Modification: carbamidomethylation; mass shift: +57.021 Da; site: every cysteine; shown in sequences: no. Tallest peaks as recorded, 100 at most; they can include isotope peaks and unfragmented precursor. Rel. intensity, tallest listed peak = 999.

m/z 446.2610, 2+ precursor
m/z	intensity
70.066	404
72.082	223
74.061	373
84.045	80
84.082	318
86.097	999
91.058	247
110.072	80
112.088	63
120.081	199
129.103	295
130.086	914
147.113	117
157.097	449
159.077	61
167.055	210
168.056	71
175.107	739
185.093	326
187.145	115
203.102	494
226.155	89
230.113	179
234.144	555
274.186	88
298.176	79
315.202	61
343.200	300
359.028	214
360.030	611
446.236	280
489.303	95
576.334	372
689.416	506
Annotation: 74.061 -> a1, 84.082 -> immonium K-17, 86.097 -> immonium L/I, 129.103 -> y1-18, 130.086 -> y1-17, 147.113 -> y1, 159.077 -> int SA, 175.107 -> a2, 185.093 -> b2-18, 203.102 -> b2, 230.113 -> int SAA, 234.144 -> y2, 298.176 -> b3-18, 343.200 -> int LSAA, 489.303 -> y5, 576.334 -> y6, 689.416 -> y7
Putative peptide: TTLSAAISK
Confidence: high, 99%
PTMs: none | Formula: C38H70N10O14 | Precursor error: +0.2 ppm | Intensity explained: 66% | Bond coverage: 5 of 8 | From protein: Elongation factor Tu (tuf, A0ACD4B3X4) | Position in protein: 26-34 | Neutral mass: 890.507 Da | Order not fixed by the main ion series: A5-I7

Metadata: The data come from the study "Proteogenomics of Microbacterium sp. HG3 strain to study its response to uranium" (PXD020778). The sample is from Microbacterium sp. The sample: strain: HG3. Enzymatic digestion was performed using trypsin. The peptides were measured on Q Exactive HF.